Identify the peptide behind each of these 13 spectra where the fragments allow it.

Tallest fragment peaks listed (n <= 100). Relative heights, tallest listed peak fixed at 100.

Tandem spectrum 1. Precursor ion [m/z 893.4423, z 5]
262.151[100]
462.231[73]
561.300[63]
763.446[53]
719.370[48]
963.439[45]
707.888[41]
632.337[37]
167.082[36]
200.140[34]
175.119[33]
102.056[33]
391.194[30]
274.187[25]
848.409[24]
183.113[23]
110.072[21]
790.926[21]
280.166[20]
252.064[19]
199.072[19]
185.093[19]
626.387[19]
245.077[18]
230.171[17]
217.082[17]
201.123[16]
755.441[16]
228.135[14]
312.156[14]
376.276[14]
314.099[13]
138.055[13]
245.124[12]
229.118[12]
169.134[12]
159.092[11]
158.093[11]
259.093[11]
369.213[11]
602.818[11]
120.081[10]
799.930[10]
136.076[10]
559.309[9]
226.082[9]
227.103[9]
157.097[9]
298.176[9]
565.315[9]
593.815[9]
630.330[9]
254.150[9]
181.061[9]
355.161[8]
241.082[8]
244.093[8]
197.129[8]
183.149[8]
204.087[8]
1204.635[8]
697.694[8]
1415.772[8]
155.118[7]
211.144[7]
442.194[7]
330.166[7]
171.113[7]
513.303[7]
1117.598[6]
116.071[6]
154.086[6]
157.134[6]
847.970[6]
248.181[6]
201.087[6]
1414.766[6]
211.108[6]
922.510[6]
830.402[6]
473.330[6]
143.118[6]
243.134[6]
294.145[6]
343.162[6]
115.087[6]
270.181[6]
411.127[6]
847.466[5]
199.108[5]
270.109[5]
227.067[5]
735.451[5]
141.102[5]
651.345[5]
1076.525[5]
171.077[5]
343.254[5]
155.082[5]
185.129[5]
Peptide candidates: none found
Neutral mass: 4462.175 Da

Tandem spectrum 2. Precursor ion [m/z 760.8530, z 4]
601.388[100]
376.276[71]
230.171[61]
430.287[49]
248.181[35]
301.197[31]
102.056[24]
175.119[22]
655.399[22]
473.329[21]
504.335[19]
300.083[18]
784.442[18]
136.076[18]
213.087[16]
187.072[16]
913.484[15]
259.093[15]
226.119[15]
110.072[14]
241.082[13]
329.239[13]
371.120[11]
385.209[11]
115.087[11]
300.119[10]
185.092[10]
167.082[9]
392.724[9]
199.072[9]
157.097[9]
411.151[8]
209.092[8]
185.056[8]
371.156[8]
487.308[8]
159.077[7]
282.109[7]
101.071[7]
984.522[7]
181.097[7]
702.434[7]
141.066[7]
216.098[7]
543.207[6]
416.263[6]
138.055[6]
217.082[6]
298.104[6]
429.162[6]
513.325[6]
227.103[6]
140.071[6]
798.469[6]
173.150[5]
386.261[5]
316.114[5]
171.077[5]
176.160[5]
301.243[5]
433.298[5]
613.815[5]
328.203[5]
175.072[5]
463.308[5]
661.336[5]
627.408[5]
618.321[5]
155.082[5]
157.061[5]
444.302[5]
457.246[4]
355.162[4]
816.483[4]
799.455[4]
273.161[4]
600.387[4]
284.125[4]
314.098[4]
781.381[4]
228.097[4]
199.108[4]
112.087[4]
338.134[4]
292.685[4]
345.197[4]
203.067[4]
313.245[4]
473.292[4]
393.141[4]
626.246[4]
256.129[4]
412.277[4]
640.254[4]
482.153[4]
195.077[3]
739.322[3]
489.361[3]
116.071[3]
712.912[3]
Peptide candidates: no confident match
Neutral mass: 3039.383 Da

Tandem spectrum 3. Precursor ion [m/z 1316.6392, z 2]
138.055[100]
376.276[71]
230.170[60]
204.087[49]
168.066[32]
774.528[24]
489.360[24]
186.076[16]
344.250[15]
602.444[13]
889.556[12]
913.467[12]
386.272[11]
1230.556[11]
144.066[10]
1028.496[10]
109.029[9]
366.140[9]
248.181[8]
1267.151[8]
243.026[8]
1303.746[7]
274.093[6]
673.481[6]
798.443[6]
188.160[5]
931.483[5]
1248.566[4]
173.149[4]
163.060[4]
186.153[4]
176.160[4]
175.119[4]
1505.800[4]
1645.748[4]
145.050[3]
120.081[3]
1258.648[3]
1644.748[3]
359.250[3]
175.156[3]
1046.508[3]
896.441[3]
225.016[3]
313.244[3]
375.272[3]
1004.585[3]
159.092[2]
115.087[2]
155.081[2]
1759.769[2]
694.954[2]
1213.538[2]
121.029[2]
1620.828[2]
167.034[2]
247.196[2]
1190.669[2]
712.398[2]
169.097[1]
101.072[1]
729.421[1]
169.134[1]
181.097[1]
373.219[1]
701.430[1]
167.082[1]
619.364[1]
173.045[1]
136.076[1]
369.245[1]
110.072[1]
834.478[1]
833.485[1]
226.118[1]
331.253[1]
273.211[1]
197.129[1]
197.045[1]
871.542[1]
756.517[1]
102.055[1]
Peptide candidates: no confident match
Neutral mass: 2631.264 Da

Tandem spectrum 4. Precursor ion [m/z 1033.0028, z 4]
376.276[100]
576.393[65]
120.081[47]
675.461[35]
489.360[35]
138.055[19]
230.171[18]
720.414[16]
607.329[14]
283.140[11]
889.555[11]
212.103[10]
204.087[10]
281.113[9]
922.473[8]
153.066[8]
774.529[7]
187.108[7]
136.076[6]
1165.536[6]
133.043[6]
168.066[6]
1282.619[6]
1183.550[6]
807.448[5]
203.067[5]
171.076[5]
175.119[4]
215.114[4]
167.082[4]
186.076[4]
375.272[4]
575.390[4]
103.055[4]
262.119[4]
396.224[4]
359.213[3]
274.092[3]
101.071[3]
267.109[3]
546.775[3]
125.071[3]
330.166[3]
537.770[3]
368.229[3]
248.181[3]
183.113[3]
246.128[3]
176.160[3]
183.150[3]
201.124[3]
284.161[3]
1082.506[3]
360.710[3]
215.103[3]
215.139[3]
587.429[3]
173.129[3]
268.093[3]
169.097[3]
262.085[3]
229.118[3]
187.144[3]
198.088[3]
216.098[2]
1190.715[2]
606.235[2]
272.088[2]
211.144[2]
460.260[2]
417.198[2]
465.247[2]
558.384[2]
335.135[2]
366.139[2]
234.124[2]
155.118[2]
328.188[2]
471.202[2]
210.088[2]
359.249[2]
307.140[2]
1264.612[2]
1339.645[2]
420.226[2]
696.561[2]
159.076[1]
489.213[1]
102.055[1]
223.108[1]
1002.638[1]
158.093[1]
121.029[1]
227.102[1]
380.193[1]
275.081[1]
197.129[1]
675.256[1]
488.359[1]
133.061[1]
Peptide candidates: unidentified
Neutral mass: 4127.982 Da

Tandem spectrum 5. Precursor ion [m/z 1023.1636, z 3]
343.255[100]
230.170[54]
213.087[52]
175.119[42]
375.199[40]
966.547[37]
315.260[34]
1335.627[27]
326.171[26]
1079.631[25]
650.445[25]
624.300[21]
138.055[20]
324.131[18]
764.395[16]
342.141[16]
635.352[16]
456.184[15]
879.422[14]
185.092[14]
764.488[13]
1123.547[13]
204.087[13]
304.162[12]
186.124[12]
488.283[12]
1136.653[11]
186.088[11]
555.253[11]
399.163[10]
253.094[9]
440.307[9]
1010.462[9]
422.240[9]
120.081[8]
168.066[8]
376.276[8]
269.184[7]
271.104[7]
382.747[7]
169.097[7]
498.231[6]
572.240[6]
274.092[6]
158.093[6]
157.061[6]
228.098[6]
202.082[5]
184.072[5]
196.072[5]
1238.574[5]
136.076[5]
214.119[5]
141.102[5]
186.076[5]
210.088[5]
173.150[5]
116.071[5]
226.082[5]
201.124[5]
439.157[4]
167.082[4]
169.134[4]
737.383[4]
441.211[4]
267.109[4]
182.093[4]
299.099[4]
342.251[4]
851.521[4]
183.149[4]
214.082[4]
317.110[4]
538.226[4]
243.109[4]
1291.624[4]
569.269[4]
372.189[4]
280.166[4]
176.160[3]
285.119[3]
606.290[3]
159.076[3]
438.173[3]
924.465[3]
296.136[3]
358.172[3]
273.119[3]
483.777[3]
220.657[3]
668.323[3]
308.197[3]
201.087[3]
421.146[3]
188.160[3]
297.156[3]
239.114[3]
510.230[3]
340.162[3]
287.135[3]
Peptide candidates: no peptide assigned
Neutral mass: 3066.469 Da

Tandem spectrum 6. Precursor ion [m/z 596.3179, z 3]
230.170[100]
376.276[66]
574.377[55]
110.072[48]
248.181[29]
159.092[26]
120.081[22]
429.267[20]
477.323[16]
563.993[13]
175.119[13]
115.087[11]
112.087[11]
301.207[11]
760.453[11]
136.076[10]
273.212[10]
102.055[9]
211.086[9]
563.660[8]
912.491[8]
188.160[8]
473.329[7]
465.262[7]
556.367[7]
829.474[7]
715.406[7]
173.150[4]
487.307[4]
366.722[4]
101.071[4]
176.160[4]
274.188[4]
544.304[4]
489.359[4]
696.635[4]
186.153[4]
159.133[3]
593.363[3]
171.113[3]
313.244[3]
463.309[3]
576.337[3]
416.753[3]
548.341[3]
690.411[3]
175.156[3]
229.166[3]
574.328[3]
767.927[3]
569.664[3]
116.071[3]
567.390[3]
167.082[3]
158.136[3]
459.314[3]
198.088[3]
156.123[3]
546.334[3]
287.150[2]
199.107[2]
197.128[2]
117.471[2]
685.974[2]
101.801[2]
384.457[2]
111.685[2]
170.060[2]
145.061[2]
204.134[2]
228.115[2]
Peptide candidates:
1. [TMT6plex]-AQFRQS[Phospho]WPTK[TMT6plex] (prob. 99%)
Modified residues: a TMT 6/10/11-plex tag on the N-terminus, phosphorylation on S6 and a TMT 6/10/11-plex tag on K10 | Bonds covered: 8 of 9 | Source protein: SNF-related serine/threonine-protein kinase (SNRK, Q9NRH2) | Neutral mass: 1785.932 Da | Order not fixed by the main ion series: Q5-S6
Assigned peaks:
m/z 376.276: y1
m/z 477.323: y2
m/z 574.377: y3
m/z 760.453: y4
m/z 301.207: b1
m/z 429.267: b2
m/z 576.337: b3
m/z 366.722: b4^2
m/z 459.314: y2-H2O
m/z 556.367: y3-H2O
m/z 829.474: y5-H3PO4
m/z 715.406: b4-NH3
m/z 465.262: b6-H3PO4^2
m/z 273.212: a1
m/z 548.341: a3
m/z 563.660: prec-H3PO4^3
m/z 171.113: int PT-CO
m/z 199.107: int PT
m/z 101.071: immonium Q
m/z 112.087: immonium R-NH3
m/z 120.081: immonium F
m/z 159.092: immonium W
m/z 230.170: whole tag
m/z 563.993: prec-H3PO4^3 iso1

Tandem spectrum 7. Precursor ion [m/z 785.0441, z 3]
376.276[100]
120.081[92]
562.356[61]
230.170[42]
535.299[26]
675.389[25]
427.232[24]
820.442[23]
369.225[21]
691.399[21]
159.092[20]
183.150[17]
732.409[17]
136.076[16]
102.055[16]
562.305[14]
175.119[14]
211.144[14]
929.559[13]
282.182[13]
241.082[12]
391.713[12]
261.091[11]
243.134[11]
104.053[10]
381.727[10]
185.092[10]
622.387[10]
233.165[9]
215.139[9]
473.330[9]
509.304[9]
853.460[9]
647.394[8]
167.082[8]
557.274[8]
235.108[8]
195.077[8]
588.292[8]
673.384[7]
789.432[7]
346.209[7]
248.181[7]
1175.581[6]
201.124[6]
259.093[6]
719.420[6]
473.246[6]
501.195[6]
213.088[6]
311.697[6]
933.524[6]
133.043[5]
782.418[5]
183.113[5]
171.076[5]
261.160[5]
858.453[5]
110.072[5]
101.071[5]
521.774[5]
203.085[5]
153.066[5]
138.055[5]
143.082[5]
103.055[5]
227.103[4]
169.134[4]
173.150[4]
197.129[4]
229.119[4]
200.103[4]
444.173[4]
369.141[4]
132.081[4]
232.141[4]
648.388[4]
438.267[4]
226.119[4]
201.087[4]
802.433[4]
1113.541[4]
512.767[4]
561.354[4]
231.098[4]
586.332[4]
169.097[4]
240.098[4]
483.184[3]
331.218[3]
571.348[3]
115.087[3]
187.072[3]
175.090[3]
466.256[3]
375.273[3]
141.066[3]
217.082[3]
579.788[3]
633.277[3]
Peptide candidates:
1. [TMT6plex]-TSSGLGGS[Phospho]TTDFLEEWK[TMT6plex] (prob. 55%)
2. [TMT6plex]-TSSGLGGSTT[Phospho]DFLEEWK[TMT6plex] (prob. 15%)
3. [TMT6plex]-TSSGLGGST[Phospho]TDFLEEWK[TMT6plex] (prob. 15%)
Source protein: PRKC apoptosis WT1 regulator protein (PAWR, Q96IZ0) | Neutral mass: 2352.110 Da
Assigned peaks (first sequence):
m/z 376.276: y1
m/z 562.356: y2
m/z 691.399: y3
m/z 820.442: y4
m/z 933.524: y5
m/z 331.218: b1
m/z 562.305: b4
m/z 675.389: b5
m/z 732.409: b6
m/z 789.432: b7
m/z 673.384: y3-H2O
m/z 802.433: y4-H2O
m/z 858.453: b8-H3PO4
m/z 1175.581: b11-H3PO4
m/z 647.394: a5
m/z 102.055: immonium E
m/z 120.081: immonium F
m/z 159.092: immonium W
m/z 230.170: whole tag
m/z 648.388: a5 iso1

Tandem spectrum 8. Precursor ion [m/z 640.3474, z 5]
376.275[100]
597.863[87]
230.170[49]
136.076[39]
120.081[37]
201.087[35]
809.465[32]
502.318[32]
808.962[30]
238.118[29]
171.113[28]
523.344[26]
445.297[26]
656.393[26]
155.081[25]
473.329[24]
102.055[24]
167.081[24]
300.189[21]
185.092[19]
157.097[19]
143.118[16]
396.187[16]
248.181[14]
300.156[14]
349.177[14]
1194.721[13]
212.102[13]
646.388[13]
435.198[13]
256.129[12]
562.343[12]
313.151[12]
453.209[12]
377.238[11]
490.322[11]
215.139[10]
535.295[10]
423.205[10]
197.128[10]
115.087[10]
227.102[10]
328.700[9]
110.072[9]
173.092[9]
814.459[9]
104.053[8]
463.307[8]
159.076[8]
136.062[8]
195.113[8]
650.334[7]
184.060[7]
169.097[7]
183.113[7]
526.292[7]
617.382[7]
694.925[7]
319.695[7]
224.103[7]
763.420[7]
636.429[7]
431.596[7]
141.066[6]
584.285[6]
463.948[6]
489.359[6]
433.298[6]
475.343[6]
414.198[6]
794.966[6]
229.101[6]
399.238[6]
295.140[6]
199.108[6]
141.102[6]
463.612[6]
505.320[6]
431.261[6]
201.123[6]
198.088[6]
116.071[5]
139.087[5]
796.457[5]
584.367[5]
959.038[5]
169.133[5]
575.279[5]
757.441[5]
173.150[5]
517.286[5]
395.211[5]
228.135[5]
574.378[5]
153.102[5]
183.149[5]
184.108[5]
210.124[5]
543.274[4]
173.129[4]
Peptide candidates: not identified
Neutral mass: 3196.701 Da

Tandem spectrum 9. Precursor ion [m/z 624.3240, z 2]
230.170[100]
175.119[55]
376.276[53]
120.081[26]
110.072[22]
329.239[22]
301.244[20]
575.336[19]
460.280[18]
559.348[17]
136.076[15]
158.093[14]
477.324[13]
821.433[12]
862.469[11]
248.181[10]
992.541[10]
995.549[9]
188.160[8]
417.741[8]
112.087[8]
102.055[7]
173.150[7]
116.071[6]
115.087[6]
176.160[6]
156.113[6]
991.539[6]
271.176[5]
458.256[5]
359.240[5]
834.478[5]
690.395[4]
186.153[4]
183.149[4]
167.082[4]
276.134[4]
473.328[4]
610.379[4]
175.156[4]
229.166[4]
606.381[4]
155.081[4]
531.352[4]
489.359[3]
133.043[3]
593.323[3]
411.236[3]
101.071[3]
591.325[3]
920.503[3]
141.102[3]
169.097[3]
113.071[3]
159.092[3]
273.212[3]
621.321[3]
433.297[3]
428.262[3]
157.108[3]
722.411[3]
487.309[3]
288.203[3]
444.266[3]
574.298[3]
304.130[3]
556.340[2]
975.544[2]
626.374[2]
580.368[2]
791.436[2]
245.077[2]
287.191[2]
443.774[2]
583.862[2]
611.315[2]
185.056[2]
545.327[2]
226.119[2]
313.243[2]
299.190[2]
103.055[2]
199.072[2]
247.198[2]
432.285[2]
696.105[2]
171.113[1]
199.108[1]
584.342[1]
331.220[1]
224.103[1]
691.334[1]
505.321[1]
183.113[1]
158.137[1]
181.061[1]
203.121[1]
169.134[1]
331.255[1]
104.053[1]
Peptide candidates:
1. [TMT6plex]-VMVYS[Phospho]ALR (prob. 99%)
Modified residues: a TMT 6/10/11-plex tag on the N-terminus and phosphorylation on S5 | Bonds covered: 7 of 7 | Source protein: Gamma-secretase subunit APH-1A (APH1A, Q96BI3) | Neutral mass: 1246.633 Da | Order not fixed by the main ion series: none
Assigned peaks:
m/z 175.119: y1
m/z 288.203: y2
m/z 359.240: y3
m/z 329.239: b1
m/z 460.280: b2
m/z 559.348: b3
m/z 722.411: b4
m/z 157.108: y1-H2O
m/z 158.093: y1-NH3
m/z 271.176: y2-NH3
m/z 428.262: y4-H3PO4
m/z 591.325: y5-H3PO4
m/z 690.395: y6-H3PO4
m/z 821.433: y7-H3PO4
m/z 791.436: b5-H3PO4
m/z 862.469: b6-H3PO4
m/z 301.244: a1
m/z 432.285: a2
m/z 531.352: a3
m/z 575.336: prec-H3PO4^2
m/z 104.053: immonium M
m/z 112.087: immonium R-NH3
m/z 136.076: immonium Y
m/z 230.170: whole tag

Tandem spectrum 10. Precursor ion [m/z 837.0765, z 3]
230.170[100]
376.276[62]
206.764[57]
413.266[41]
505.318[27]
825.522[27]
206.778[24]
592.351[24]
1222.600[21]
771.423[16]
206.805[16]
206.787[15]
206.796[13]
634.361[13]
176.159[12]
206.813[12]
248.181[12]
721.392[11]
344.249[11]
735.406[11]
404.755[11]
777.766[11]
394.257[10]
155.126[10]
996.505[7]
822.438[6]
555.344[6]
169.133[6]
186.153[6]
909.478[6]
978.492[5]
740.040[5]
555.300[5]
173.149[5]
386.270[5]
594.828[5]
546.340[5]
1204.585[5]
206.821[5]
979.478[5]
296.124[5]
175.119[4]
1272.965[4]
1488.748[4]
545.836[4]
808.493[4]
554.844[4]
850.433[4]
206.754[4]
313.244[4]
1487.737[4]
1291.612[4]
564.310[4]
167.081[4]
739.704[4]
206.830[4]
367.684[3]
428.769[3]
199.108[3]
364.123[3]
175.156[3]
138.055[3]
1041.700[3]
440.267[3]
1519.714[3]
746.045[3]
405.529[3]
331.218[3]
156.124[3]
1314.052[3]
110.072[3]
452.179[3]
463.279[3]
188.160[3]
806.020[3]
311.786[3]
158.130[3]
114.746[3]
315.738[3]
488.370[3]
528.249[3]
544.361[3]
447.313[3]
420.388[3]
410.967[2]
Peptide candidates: unidentified
Neutral mass: 2508.208 Da

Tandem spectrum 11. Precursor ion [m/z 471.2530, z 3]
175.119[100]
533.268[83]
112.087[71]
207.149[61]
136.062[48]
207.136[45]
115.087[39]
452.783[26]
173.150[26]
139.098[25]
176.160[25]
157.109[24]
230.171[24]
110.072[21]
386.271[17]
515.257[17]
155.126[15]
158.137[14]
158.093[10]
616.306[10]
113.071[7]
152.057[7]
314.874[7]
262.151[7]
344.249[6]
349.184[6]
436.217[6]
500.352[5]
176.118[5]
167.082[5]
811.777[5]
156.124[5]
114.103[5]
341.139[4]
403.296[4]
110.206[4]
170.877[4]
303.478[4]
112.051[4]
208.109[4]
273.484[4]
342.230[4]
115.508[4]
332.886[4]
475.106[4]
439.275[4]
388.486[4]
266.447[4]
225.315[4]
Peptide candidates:
1. [TMT6plex]-RRRT[Phospho]PSSSR (prob. 98%)
Modified residues: a TMT 6/10/11-plex tag on the N-terminus and phosphorylation on T4 | Bonds covered: 6 of 8 | Source protein: Serine/arginine-rich splicing factor 11 (SRSF11, Q05519) | Neutral mass: 1410.737 Da | Order not fixed by the main ion series: R2-T4
Assigned peaks:
m/z 175.119: y1
m/z 262.151: y2
m/z 349.184: y3
m/z 436.217: y4
m/z 533.268: y5
m/z 386.271: b1
m/z 157.109: y1-H2O
m/z 158.093: y1-NH3
m/z 515.257: y5-H2O
m/z 616.306: y6-H3PO4
m/z 112.087: immonium R-NH3
m/z 230.171: whole tag

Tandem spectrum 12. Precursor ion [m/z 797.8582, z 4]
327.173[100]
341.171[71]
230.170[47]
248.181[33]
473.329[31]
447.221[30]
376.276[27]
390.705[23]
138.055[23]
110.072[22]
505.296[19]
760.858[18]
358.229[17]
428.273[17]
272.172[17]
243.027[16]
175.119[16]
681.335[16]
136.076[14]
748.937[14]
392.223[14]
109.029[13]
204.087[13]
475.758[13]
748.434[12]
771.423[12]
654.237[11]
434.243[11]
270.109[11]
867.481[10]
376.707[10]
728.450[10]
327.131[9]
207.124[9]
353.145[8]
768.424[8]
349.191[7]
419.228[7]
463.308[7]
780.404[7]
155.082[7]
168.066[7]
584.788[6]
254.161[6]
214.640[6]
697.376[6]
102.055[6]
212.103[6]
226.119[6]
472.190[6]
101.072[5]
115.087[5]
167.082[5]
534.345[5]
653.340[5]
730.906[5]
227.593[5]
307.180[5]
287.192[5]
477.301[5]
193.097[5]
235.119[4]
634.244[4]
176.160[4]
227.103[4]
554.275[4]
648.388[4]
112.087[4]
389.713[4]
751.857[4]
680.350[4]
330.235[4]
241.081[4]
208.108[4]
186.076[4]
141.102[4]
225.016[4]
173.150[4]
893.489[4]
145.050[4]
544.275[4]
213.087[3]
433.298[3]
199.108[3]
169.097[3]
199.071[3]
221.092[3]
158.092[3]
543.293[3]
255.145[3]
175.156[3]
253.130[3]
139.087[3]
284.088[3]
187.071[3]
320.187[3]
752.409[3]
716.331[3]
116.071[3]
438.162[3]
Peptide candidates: no reliable match
Neutral mass: 3187.404 Da

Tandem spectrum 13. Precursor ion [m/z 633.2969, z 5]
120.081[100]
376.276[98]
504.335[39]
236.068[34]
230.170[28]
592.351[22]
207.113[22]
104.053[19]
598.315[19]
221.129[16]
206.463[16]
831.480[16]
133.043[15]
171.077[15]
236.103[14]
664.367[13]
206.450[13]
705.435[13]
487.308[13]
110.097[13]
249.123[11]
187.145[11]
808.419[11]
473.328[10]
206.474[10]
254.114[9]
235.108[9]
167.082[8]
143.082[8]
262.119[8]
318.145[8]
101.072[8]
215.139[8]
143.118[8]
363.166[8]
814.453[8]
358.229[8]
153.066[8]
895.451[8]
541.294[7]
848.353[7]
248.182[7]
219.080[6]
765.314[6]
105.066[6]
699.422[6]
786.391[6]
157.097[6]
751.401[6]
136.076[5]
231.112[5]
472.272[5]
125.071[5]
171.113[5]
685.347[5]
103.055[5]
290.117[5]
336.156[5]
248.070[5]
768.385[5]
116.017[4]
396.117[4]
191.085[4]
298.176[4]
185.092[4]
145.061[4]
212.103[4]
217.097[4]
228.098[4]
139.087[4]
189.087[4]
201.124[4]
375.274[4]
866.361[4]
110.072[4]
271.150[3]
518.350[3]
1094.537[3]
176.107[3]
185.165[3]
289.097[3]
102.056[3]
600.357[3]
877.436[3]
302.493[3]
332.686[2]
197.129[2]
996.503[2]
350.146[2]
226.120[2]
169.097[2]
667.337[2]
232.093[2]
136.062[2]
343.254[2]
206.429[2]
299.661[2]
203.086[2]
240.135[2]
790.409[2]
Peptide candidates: unidentified
Neutral mass: 3161.448 Da

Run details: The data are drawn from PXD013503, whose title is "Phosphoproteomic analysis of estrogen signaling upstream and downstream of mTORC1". The sample comes from Homo sapiens. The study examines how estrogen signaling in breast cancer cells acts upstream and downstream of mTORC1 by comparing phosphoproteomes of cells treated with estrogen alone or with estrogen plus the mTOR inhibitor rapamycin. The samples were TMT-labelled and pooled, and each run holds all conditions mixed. The mass spectrometer was Q Exactive.